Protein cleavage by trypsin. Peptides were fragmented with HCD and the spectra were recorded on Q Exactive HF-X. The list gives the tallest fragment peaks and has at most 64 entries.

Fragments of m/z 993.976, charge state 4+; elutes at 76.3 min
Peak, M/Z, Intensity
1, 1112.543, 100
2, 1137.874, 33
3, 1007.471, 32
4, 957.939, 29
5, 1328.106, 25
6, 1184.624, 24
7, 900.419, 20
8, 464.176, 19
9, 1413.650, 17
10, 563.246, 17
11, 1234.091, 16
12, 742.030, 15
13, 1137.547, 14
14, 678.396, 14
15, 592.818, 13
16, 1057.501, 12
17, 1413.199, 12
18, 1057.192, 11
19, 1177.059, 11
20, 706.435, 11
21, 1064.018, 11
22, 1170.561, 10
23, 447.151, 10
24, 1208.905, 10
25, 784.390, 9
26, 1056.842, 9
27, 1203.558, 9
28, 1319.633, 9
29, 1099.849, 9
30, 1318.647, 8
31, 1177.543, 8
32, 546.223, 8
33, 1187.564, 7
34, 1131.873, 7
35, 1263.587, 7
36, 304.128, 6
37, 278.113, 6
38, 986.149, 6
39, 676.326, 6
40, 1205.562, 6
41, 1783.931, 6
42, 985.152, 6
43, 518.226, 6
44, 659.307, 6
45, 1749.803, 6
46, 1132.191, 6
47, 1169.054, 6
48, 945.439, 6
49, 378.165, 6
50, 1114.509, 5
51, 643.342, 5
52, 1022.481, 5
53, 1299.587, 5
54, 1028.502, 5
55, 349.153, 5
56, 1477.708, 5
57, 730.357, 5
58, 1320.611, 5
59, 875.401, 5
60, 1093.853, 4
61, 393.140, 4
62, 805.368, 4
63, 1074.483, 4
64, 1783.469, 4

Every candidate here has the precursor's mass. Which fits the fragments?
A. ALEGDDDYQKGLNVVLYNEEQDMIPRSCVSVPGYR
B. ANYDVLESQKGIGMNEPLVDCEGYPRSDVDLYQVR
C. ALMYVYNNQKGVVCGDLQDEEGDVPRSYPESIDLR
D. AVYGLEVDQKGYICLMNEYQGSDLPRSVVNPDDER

Answer: B
Number of matched b and y ions: 2 for A, 28 for B, 1 for C and 0 for D.

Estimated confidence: very high, 99%
What each peak is:
internal-NY	278.11
b3	349.15
internal-YDV	378.17
internal-NYD	393.14
b4-17	447.15
b4	464.18
b5-17	546.22
b5	563.25
b6-17	659.31
b6	676.33
y5	678.40
y19^3	742.03
y13^2	784.39
b7	805.37
b16^2	875.40
y15^2	900.42
y16^2	957.94
y26^3	985.15
y17^2	1007.47
y28^3	1056.84
y18^2	1064.02
y29^3	1099.85
y19^2	1112.54
y30^3	1137.55
y30^3 13C	1137.87
y31^3	1170.56
y20^2	1177.06
b11-18	1187.56
b22^2	1203.56
b11	1205.56
y32^3	1208.91
y21^2	1234.09
y22^2	1299.59
b12	1318.65
y23^2	1328.11
b16	1749.80